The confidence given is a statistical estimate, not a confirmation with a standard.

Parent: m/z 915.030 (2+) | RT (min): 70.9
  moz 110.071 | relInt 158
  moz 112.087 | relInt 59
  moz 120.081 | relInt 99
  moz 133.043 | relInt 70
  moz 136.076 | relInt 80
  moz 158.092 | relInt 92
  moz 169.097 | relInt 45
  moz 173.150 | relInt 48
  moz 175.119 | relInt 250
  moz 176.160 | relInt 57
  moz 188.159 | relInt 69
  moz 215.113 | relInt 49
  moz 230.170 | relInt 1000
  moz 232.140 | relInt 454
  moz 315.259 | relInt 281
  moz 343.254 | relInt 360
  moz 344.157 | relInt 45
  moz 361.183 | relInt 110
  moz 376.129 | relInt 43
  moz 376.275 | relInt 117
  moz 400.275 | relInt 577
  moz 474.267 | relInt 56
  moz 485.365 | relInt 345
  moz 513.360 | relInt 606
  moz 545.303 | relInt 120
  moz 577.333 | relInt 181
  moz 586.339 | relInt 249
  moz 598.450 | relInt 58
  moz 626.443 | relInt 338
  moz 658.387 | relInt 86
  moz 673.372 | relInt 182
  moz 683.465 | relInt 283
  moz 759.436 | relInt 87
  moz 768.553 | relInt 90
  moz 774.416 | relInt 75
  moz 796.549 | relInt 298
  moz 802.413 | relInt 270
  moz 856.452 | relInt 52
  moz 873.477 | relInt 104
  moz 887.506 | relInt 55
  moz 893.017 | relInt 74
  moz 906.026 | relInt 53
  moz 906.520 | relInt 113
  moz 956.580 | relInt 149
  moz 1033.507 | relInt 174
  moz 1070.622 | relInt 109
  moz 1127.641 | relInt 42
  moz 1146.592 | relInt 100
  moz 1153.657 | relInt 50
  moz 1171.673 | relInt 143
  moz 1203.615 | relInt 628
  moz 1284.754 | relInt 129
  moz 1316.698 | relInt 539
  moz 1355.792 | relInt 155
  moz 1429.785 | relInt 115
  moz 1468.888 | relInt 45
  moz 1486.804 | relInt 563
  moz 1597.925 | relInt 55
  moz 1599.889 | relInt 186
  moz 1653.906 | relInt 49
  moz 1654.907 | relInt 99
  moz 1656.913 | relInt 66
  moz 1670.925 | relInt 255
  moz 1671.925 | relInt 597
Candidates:
1. [TMT6plex]-LGILGLC[Carbamidomethyl]NTLAIEGR, near certain
Chemical formula: C77[13C]4H142N21[15N]O23S
Calculated mass: 1828.0443 Da
Intensity explained: 75%
Protein's organism: Mus musculus
Precursor neutral mass: 1828.045 Da
Fragment assignments:
  112.087 R-NH3 immonium
  133.043 C(cam) immonium
  158.092 y1-NH3
  175.119 y1
  215.113 y2-NH3
  230.170 cleaved tag
  232.140 y2
  315.259 a1
  343.254 b1
  344.157 y3-NH3
  361.183 y3
  376.129 internal C[Carbamidomethyl]NT
  400.275 b2
  474.267 y4
  485.365 a3
  513.360 b3
  545.303 y5
  598.450 a4
  626.443 b4
  658.387 y6
  683.465 b5
  759.436 y7
  768.553 a6
  796.549 b6
  856.452 y8-NH3
  873.477 y8
  906.026 p-H2O 2+
  906.520 p-NH3 2+
  956.580 b7
  1033.507 y9
  1070.622 b8
  1146.592 y10
  1153.657 b9-H2O
  1171.673 b9
  1203.615 y11
  1284.754 b10
  1316.698 y12
  1355.792 b11
  1429.785 y13
  1468.888 b12
  1486.804 y14
  1597.925 b13

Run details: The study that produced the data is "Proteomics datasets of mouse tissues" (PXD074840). Origin (species): Mus musculus. Conditions of this sample: strain: C57BL/6N; sex: male and female mixed in TMT set. Digestion was done with trypsin. MS2 spectra: HCD, acquired on Orbitrap Exploris 240.